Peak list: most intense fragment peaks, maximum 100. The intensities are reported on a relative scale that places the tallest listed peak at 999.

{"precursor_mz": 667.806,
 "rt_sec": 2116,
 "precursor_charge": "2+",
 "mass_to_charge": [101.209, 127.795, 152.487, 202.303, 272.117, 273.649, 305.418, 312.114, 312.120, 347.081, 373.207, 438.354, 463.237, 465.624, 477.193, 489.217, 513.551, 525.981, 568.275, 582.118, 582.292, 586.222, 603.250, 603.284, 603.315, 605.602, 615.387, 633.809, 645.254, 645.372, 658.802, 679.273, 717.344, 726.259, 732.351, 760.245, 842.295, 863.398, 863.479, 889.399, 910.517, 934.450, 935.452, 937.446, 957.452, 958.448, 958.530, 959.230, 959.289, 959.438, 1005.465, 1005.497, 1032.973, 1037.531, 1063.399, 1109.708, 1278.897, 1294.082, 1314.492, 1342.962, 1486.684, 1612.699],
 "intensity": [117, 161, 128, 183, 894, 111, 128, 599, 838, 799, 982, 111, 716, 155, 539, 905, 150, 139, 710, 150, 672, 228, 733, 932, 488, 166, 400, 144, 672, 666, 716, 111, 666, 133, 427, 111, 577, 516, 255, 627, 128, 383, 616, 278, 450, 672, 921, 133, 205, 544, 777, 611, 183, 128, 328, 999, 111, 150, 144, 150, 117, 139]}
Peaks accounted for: b3-H2O (312.120); y3 (489.217); y4-NH3 (586.222); y4 (603.250); y10^2+ (603.284); precursor-H2O^2+ (658.802); b7 (732.351); y6 (863.398); y7 (934.450); y8 (1005.465)
Top candidate: EAEAAFLNVY[Phospho]K
Match probability: 0.99
Chemical formula: C58H88N13O21P; Cleavages seen: 6 of 10; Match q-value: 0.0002; Protein: Homeobox protein cut-like 1 (CUX1, P39880); Protein positions: 73-83; Taxon: Homo sapiens; Measured neutral mass: 1333.597 Da

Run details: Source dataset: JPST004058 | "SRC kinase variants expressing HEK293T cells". Derived from Homo sapiens. Experimental condition: strain: HEK293T; material: cell lysate; extract: TiO2 phosphopeptide enrichment. The peptides result from digestion with trypsin.